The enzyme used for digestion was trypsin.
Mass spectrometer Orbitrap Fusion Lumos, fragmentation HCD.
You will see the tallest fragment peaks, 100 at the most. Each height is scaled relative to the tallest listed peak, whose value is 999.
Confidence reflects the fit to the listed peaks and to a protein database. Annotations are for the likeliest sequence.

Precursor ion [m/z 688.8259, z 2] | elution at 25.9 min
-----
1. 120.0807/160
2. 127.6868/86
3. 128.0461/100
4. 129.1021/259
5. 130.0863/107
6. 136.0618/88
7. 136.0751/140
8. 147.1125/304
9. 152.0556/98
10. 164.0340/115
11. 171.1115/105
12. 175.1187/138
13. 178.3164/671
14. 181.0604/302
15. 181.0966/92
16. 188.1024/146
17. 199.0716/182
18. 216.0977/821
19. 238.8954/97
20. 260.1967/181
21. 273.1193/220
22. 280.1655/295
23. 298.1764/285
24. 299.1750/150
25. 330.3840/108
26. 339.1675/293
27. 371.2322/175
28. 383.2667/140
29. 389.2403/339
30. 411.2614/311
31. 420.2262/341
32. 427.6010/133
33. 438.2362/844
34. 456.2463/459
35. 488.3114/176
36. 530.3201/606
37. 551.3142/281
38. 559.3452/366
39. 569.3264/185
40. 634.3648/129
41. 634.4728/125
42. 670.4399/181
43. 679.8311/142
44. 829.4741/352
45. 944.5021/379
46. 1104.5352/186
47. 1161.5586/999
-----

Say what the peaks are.
129.10: y1-18 | 130.09: y1-17 | 147.11: y1 | 171.11: VA internal | 188.10: a2 | 199.07: b2-17 | 216.10: b2 | 260.20: y2 | 273.12: b3 | 371.23: y3-18 | 389.24: y3 | 488.31: y4 | 559.35: y5 | 829.47: y8 | 944.50: y9 | 1104.54: y10 | 1161.56: y11

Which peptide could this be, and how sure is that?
{"SQGC(cam)DGNVAVEIK": "secure, 99%"}